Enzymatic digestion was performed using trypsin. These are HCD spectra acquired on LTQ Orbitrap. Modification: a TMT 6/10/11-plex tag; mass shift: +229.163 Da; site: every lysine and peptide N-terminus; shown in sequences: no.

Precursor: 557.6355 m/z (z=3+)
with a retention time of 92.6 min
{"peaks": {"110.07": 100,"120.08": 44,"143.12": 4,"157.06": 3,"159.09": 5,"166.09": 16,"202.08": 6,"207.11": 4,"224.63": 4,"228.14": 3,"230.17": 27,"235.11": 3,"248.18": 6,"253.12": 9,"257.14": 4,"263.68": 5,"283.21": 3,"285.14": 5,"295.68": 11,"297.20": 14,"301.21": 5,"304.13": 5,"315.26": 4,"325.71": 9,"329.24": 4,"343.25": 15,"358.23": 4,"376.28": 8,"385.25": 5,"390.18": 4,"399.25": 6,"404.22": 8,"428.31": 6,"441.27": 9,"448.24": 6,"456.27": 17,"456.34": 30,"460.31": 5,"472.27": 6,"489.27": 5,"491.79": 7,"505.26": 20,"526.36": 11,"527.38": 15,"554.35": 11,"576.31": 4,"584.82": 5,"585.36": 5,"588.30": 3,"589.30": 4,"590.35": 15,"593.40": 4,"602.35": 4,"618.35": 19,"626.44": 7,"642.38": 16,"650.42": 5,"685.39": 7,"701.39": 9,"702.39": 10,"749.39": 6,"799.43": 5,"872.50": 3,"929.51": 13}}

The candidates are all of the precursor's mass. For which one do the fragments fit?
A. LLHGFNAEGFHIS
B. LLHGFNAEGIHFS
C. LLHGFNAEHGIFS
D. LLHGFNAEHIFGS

Answer B: LLHGFNAEGIHFS. Number of matched b and y ions: 10 for A, 12 for B, 10 for C and 9 for D.

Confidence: 0.99
Fragment assignments: 253.12 (y2); 390.18 (y3); 343.25 (b1); 456.34 (b2); 593.40 (b3); 297.20 (b3 2+); 650.42 (b4); 325.71 (b4 2+); 399.25 (b5 2+); 456.27 (b6 2+); 491.79 (b7 2+); 584.82 (b9 2+); 235.11 (y2-H2O); 576.31 (b9-NH3 2+); 315.26 (a1); 257.14 (internal-HF-CO); 285.14 (internal-HF); 110.07 (Imm-H); 120.08 (Imm-F); 230.17 (whole tag)